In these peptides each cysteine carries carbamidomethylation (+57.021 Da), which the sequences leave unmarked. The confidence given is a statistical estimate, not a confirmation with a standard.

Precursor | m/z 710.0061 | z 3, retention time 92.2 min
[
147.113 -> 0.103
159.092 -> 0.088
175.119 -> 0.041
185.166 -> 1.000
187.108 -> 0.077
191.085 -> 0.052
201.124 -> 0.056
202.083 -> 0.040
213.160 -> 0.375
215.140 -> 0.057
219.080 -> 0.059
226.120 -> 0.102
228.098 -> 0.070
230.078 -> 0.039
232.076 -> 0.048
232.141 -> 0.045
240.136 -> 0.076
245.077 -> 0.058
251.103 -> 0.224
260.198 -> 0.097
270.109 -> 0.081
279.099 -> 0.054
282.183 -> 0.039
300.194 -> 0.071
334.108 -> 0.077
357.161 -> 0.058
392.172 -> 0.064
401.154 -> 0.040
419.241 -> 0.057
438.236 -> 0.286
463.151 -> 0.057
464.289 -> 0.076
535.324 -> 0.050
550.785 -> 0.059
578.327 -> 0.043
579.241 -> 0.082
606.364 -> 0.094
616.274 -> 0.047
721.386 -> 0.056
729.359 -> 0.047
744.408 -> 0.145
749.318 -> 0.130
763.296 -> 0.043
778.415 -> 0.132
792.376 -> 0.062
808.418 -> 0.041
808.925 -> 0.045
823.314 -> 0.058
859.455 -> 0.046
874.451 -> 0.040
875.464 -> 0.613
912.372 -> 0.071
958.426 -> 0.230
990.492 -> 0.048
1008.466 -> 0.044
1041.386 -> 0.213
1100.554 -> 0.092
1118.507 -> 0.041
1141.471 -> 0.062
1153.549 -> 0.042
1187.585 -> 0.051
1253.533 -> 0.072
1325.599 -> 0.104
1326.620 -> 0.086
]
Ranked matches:
1. LVSMDEKGDYDPGDAAGFIK: 99%
PTMs: none | Intensity explained: 64% | Cleavages seen: 13 of 19 | Observed mass: 2126.996 Da
Fragment annotation: {"y1": 147.11, "a2": 185.17, "int VS": 187.11, "int SM-CO": 191.09, "b2": 213.16, "int SM": 219.08, "int DE": 245.08, "int DY-CO": 251.10, "y2": 260.20, "int DPG": 270.11, "int DY": 279.10, "b3-H2O": 282.18, "b3": 300.19, "int SMD": 334.11, "y9^2+": 438.24, "int SMDE": 463.15, "y4": 464.29, "y5": 535.32, "y6": 606.36, "y7": 721.39, "y8": 778.42, "y9": 875.46, "y18^2+": 958.43, "y10": 990.49, "y11": 1153.55, "b11": 1253.53, "y13": 1325.60}

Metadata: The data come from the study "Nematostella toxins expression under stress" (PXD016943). Sample source (organism): Nematostella vectensis. Sample details: material: whole polyps (3 females pooled); strain: North Carolina population; treatment: control (20 °C, normal conditions). The peptides result from digestion with trypsin. Acquisition details: instrument Q Exactive, fragmentation HCD.